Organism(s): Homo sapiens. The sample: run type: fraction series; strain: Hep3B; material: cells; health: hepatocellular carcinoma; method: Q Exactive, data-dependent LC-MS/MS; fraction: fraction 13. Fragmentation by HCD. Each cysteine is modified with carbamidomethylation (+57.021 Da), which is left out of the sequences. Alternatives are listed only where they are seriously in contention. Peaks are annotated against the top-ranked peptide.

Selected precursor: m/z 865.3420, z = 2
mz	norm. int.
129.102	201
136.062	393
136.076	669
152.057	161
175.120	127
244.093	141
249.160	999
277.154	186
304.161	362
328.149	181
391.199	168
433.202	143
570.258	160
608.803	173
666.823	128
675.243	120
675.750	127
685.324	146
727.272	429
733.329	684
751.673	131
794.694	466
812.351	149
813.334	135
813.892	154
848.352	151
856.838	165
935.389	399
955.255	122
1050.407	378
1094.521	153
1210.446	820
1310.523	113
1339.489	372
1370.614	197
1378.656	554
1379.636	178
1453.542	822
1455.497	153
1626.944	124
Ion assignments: immonium Y 136.076 | y1+ 175.120 | int(NE) 244.093 | a2+ 249.160 | b2+ 277.154 | y2+ 304.161 | b3+ 391.199 | y3+ 433.202 | y4+ 570.258 | y11++ 727.272 | y5+ 733.329 | y6+ 848.352 | parent-NH3++ 856.838 | y7+ 935.389 | y8+ 1050.407 | y9+ 1210.446 | y10+ 1339.489 | y11+ 1453.542
Best candidate: YINECDSDYHEER
Certainty: very high
Could also be: nothing close
PTMs: only the fixed ones
Molecular formula: C71H100N20O29S
Monoisotopic mass: 1728.6686 Da
Precursor mass error: +0.5 ppm
Intensity explained: 63%
Bonds covered: 11 of 12
Source protein: Ubiquitin carboxyl-terminal hydrolase 9X (USP9X, Q93008)
Taxon: Homo sapiens
Observed mass: 1728.669 Da
Order not shown by the fragments: Y1-I2